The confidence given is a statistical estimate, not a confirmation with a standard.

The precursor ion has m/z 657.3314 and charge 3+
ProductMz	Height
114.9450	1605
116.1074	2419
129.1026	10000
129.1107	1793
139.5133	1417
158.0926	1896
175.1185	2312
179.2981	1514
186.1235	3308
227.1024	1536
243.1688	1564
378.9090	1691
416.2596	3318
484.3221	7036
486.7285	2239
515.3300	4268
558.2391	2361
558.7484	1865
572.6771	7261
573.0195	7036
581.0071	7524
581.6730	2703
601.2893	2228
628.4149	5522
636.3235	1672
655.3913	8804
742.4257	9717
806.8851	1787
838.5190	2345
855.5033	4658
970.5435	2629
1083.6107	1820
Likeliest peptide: GSESHK[GG]M[Oxidation]IDLSGNPVLR - 90%
Mods: a diglycine remnant of ubiquitin on K6 and oxidation on M7
Precursor error: +1.8 ppm
Explained intensity: 35%
Bond coverage: 7 of 16
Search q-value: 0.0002
Protein: CDP-diacylglycerol--inositol 3-phosphatidyltransferase (CDIPT, O14735)
Order not shown by the fragments: G1-M7, G12-N13, P14-L16
Identified fragments: {"158.0926": "y1-NH3", "175.1185": "y1", "484.3221": "y4", "558.2391": "b9 2+", "655.3913": "y6", "742.4257": "y7", "855.5033": "y8", "970.5435": "y9", "1083.6107": "y10"}

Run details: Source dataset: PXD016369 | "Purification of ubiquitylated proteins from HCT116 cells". Source species: Homo sapiens. Recorded for this sample: strain: HCT116; material: cells; health: colon carcinoma; treatment: untreated; dose: 0 M; time: 0 min; extract: di-Gly peptide enrichment of TUBE-captured ubiquitylated proteins. The proteins were cleaved with trypsin. Measured on Q Exactive.